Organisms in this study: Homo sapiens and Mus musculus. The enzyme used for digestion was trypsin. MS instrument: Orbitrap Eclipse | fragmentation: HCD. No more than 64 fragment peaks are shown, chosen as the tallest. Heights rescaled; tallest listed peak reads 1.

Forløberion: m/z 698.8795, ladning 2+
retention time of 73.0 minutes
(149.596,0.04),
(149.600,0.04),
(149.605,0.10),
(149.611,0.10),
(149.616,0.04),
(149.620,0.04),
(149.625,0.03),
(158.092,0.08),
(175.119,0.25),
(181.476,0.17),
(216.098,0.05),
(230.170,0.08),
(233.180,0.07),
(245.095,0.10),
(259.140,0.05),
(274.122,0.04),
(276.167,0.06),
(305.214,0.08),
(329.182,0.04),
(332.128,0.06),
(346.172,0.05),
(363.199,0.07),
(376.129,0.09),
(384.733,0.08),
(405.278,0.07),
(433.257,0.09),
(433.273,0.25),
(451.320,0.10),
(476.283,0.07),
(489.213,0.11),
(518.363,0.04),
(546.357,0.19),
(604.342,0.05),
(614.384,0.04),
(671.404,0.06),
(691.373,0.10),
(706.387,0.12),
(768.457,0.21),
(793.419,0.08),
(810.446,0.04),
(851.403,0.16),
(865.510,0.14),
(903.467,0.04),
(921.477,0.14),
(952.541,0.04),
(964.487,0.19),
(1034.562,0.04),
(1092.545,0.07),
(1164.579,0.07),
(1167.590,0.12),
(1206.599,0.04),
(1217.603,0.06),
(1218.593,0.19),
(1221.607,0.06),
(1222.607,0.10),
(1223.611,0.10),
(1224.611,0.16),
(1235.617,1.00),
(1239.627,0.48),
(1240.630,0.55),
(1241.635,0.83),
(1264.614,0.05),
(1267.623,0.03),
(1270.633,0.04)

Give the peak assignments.
175.119 [y1 +R], 276.167 [y2 +T], 363.199 [y3 +S], 476.283 [y4 +L], 604.342 [y5 +Q], 691.373 [y6 +S], 851.403 [y7 +C(cam)], 964.487 [y8 +I], 433.273 [b1 +(tmtpro)-Q], 546.357 [b2 +I], 706.387 [b3 +C(cam)], 793.419 [b4 +S], 921.477 [b5 +Q], 1034.562 [b6 +L], 158.092 [y1-NH3], 259.140 [y2-NH3], 346.172 [y3-NH3], 903.467 [b5-H2O], 405.278 [a1], 518.363 [a2], 329.182 [internal SQL], 376.129 [internal C(cam)SQ], 489.213 [internal IC(cam)SQ], 305.214 [tag ion]

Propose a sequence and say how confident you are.
* (tmtpro)-QIC(cam)SQLSTR (99%)

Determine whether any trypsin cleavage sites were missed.
It has none.

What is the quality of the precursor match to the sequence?
The theoretical value, m/z 698.8805, yields a relative error of -1.5 ppm.

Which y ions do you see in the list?
y1, y2, y3, y4, y5, y6, y7 and y8.